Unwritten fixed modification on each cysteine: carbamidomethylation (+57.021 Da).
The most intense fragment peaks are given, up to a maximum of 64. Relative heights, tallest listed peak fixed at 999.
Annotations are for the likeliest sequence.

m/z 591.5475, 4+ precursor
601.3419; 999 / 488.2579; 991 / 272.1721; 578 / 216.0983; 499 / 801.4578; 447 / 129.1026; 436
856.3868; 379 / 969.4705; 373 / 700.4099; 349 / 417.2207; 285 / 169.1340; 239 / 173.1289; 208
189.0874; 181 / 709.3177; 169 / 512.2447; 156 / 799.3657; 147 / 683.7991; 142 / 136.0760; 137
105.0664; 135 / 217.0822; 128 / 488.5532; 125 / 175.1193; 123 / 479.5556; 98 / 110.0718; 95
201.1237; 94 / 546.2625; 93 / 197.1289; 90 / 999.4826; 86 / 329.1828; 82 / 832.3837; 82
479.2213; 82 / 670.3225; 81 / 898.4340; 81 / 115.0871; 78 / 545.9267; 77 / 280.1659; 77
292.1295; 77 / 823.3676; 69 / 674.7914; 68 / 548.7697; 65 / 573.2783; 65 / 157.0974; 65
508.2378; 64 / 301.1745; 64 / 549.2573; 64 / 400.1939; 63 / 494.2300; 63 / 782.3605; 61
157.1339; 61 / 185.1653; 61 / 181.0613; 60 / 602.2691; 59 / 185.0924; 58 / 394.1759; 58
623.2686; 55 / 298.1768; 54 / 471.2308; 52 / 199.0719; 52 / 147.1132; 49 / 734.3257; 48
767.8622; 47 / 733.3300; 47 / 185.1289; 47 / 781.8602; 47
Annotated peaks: H immonium 110.0718, Y immonium 136.0760, internal LA-CO 157.1339, internal PV-CO 169.1340, internal VT-CO 173.1289, y1 175.1193, internal LA 185.1289, a2 189.0874, internal PV 197.1289, b2-H2O 199.0719, internal VT 201.1237, b2 217.0822, internal PVT-H2O 280.1659, internal PVT 298.1768, y5²⁺ 301.1745, y3-NH3 400.1939, y3 417.2207, y4-NH3 471.2308, y4 488.2579, b12³⁺ 488.5532, b4 508.2378, y5 601.3419, b10²⁺ 602.2691, b5 623.2686, b11-H2O²⁺ 674.7914, b11²⁺ 683.7991, y6 700.4099, b13²⁺ 781.8602, b13²⁺ iso1 782.3605, y7 801.4578, b14²⁺ 832.3837
Putative peptide: SEKYDEAHDKYPVTVLANQR
Probability correct: 99%
Modifications: none | Molecular formula: C103H159N29O35 | Precursor error: +2.3 ppm | Explained intensity: 55% | Bond coverage: 12 of 19 | From protein: ZP domain-containing protein-like isoform X1 (LOC116301747, A0A6P8IIX6) | Residues whose order the peaks leave open: S1-E2, K3-Y4, E6-K10, N18-Q19

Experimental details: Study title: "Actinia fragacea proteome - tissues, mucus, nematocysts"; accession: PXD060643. Origin (species): Actinia fragacea. Recorded for this sample: extract: SDT buffer protein extract, trypsin digest. Protease: trypsin. Spectra were recorded on Q Exactive HF using HCD fragmentation.